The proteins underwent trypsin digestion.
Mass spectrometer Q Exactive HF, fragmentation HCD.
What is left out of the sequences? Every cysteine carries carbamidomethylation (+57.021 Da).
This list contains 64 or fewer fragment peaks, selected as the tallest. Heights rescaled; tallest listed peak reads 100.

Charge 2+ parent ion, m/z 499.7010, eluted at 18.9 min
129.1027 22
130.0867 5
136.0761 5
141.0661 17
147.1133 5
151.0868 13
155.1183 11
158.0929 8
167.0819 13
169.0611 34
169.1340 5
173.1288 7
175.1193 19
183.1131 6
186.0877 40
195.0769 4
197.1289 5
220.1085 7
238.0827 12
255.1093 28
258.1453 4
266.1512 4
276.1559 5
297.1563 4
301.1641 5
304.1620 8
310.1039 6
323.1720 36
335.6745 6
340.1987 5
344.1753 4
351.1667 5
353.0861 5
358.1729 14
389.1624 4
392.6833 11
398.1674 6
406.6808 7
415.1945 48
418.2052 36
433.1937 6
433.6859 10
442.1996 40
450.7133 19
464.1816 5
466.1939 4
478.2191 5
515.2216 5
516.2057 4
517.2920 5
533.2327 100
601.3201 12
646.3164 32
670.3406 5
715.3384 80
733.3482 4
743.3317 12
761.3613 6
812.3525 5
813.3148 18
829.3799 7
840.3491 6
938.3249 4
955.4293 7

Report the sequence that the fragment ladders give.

The precursor at m/z 499.7010 with charge 2+ has a neutral mass of 997.387 Da.

Here is the y series, read from the C-terminus and starting from water plus a proton (19.018):
y1 175.1193: +156.1015 = R
y2 304.1620: +129.0427 = E
y3 418.2052: +114.0432 = N
y4 533.2327: +115.0275 = D
y5 646.3164: +113.0837 = L/I
y6 813.3148: +166.9984 = S(+79.97)
Gap between the last y ion and the whole peptide (MH+): 185.08 = a gap that fits A + N, or G + Q (order open)

b ions, from the N-terminus, starting at a proton (1.007):
b2 186.0877: +185.0804 = a gap that fits A + N, or G + Q (order open)
b3 353.0861: +166.9984 = S(+79.97)

Combined: <gap 185.0804>S(ph)LDNER. These steps give only the mass of each gap. L is written for L/I.

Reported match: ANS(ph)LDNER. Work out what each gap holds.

- AN: calculated 185.080, observed 185.0804
Its calculated mass is 997.387 Da, and the precursor gives 997.387.

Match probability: 0.99
Annotation:
| m/z | ion |
|---|---|
| 158.0929 | a2 |
| 169.0611 | b2-17 |
| 175.1193 | y1 |
| 186.0877 | b2 |
| 255.1093 | b3-98 |
| 304.1620 | y2 |
| 353.0861 | b3 |
| 358.1729 | y6-98^2+ |
| 415.1945 | y7-98^2+ |
| 418.2052 | y3 |
| 450.7133 | prec-98^2+ |
| 464.1816 | y7^2+ |
| 515.2216 | y4-18 |
| 516.2057 | y4-17 |
| 533.2327 | y4 |
| 646.3164 | y5 |
| 715.3384 | y6-98 |
| 813.3148 | y6 |
| 829.3799 | y7-98 |